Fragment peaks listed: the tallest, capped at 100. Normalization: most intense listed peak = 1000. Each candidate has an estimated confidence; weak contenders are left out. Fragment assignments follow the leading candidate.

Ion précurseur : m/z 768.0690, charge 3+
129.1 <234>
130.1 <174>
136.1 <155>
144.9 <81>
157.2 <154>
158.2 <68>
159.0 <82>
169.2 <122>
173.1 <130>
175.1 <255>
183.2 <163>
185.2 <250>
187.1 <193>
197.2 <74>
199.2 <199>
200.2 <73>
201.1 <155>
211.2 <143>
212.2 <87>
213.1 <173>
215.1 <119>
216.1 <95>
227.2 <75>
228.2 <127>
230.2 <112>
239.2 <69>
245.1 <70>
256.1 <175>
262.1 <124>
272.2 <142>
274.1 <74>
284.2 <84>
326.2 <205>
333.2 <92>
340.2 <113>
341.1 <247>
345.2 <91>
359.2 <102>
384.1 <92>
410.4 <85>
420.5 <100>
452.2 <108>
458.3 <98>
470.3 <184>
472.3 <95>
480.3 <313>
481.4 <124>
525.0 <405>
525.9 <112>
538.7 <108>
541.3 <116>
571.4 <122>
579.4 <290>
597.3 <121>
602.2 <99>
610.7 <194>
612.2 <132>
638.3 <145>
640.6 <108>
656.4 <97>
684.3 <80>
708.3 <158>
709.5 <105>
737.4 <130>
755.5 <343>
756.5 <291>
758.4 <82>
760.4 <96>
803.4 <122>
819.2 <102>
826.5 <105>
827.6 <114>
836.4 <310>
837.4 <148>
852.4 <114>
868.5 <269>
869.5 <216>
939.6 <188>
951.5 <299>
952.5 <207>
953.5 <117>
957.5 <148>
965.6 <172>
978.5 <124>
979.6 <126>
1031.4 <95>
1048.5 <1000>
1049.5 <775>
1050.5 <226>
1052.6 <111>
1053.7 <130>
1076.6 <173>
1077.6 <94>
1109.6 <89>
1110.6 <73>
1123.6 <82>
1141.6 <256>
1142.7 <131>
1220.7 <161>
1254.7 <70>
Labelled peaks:
ion	m/z
y1	175.1
y2	262.1
y3	333.2
y4	480.3
y5	579.4
y6	708.3
y7	836.4
y8	951.5
y9	1048.5
y9^2	525.0
b2	185.2
b5	541.3
b6	656.4
b7	755.5
b8	868.5
b9	939.6
b9^2	470.3
b11	1141.6
b11^2	571.4
b12	1254.7
y2-NH3	245.1
b7-H2O	737.4
b11-H2O	1123.6
a2 or y1-H2O	157.2
y4+i	481.4
y7+i	837.4
y8+i	952.5
y9+i	1049.5
b11+i	1142.7
Top candidate: LALKDDVLASDLPDQEVFASR
ID confidence: confident
Mods: none; Molecular formula: C101H164N26O35; Calculated monoisotopic mass: 2301.1852 Da; Precursor mass error: -0.0 ppm; Share of listed intensity explained: 44%; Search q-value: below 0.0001; From protein: NAD-specific glutamate dehydrogenase (gdh, A0R1C2); Protein positions: 1261-1281; Taxon: Mycolicibacterium smegmatis; Precursor neutral mass: 2301.185 Da

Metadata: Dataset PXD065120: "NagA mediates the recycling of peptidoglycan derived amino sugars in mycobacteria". The analysed material came from Mycolicibacterium smegmatis. Enzyme used for proteolysis: trypsin. The mass spectrometer was Orbitrap Fusion. Fragment tolerance: 0.5 m/z.